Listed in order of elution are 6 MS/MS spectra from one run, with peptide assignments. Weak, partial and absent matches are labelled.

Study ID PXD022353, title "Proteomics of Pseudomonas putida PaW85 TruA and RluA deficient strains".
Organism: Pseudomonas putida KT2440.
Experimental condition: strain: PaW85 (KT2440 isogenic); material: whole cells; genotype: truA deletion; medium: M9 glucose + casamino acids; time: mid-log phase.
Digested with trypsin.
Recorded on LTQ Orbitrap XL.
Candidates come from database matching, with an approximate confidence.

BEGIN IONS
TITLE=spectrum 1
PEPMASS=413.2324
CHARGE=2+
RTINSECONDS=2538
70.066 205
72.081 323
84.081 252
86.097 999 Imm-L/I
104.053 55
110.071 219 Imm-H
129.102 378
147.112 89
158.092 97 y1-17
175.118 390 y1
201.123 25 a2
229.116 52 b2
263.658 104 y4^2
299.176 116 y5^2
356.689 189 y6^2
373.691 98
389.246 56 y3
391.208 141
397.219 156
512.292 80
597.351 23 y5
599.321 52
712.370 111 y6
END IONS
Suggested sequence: IDAHTLR
How sure: 0.85
Modified residues: none

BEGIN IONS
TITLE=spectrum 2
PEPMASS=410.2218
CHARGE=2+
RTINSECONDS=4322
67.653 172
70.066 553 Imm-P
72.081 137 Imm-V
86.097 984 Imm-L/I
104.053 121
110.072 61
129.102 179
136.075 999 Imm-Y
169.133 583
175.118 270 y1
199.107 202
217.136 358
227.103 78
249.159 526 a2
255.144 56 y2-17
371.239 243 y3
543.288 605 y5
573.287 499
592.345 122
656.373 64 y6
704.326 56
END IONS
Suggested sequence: YLGDVPR
How sure: 0.85
Modified residues: none

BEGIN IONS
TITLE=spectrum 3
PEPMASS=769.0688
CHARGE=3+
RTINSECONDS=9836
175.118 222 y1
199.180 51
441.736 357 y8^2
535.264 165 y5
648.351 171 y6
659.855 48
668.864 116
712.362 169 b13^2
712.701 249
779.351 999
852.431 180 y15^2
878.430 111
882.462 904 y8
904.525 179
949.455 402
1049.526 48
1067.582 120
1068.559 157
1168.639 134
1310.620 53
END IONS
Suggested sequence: AVFGNLHSQVEQLPHLAGMTR
How sure: 0.90
Modified residues: none

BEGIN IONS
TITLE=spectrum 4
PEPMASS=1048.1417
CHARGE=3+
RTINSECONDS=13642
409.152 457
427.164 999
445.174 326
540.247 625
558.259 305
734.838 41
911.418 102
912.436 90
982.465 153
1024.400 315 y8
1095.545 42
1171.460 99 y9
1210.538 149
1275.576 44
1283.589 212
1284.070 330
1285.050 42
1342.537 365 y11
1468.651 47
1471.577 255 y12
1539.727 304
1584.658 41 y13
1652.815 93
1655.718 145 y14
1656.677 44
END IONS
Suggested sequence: QM[Oxidation]TTLFGDNVHNIAIEGNFDDC[Carbamidomethyl]QEMVK
How sure: 0.45
Other possibilities: QMTTLFGDNVH[Oxidation]NIAIEGNFDDC[Carbamidomethyl]QEMVK 0.15

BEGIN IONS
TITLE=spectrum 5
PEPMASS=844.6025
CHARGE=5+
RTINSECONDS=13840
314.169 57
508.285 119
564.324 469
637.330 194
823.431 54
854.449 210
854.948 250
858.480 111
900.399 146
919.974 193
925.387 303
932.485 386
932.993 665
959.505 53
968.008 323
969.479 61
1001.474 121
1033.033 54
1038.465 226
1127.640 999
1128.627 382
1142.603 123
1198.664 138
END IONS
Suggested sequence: no confident match

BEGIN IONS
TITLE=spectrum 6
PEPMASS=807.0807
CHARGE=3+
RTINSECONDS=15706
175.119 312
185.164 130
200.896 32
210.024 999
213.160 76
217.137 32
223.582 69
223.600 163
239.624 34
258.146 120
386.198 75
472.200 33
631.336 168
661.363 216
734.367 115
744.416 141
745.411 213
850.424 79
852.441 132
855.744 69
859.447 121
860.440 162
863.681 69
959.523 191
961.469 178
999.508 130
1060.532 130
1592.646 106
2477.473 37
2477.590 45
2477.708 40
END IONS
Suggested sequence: no confident match